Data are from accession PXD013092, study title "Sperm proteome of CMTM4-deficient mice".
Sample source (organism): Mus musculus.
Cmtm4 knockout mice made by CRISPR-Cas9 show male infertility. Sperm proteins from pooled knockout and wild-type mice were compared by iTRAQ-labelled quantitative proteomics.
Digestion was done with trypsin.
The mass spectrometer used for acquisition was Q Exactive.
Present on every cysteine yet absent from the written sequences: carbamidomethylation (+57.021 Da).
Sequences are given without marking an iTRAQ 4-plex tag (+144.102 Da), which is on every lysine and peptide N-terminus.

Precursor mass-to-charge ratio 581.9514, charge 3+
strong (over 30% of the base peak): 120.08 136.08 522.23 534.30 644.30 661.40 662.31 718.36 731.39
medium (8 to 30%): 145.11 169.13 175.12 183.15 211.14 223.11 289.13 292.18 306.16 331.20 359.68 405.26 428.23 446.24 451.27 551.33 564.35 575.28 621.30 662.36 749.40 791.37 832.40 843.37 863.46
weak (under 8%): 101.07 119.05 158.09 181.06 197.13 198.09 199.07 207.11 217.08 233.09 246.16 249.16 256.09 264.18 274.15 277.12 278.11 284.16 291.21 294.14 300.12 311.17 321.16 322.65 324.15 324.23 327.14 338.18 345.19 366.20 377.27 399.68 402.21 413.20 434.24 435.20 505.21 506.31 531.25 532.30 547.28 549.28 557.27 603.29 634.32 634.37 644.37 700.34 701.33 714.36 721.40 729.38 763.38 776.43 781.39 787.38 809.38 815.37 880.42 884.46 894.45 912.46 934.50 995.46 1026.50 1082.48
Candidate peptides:
1. FIEQSYNPVSEMR (prob. 99%)
Theoretical neutral mass: 1742.8420 Da; Precursor mass error: -5.5 ppm; Explained intensity: 58%; Bond coverage: 12 of 12; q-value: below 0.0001; Protein's organism: Mus musculus; Measured neutral mass: 1742.832 Da
Peak identities: 101.07 [Q immonium], 120.08 [F immonium], 136.08 [Y immonium], 145.11 [cleaved tag], 158.09 [y1-NH3], 169.13 [int(PV-CO)], 175.12 [y1], 197.13 [int(PV)], 199.07 [int(SE-H2O)], 217.08 [int(SE)], 264.18 [a1], 278.11 [int(YN)], 284.16 [int(PVS)], 289.13 [y2-NH3], 292.18 [b1], 306.16 [y2], 311.17 [int(NPV)], 359.68 [y6^2], 377.27 [a2], 405.26 [b2], 413.20 [int(PVSE)], 435.20 [y3], 505.21 [y4-NH3], 506.31 [a3], 522.23 [y4], 534.30 [b3], 603.29 [y5-H2O], 621.30 [y5], 634.37 [a4], 662.36 [b4], 700.34 [y6-H2O], 701.33 [y6-NH3], 718.36 [y6], 721.40 [a5], 731.39 [b5-H2O], 749.40 [b5], 815.37 [y7-NH3], 832.40 [y7], 884.46 [a6], 894.45 [b6-H2O], 912.46 [b6], 995.46 [y8], 1026.50 [b7]